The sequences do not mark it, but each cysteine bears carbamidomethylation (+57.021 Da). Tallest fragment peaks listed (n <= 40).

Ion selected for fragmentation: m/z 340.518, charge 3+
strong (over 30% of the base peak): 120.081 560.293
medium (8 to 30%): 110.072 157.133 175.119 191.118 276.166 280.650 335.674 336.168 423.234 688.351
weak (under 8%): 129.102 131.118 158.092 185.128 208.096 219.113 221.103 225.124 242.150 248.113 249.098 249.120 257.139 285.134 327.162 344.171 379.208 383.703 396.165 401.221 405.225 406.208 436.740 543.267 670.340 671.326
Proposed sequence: FALQHFTR, 99%
Monoisotopic mass: 1018.5348 Da
Organism: Homo sapiens
Order not fixed by the main ion series: none
Annotation: 175.119 is y1+, 276.166 is y2+, 423.234 is y3+, 560.293 is y4+, 280.650 is y4++, 688.351 is y5+, 401.221 is y6++, 436.740 is y7++, 219.113 is b2+, 158.092 is y1-NH3+, 405.225 is y3-H2O+, 406.208 is y3-NH3+, 543.267 is y4-NH3+, 670.340 is y5-H2O+, 671.326 is y5-NH3+, 335.674 is y5-H2O++, 336.168 is y5-NH3++, 191.118 is a2+, 157.133 is internal-AL-CO, 185.128 is internal-AL, 242.150 is internal-LQ, 257.139 is internal-HF-CO, 285.134 is internal-HF, 379.208 is internal-LQH, 110.072 is Imm-H, 120.081 is Imm-F

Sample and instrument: The sample was taken from Homo sapiens. Dissociation method: HCD.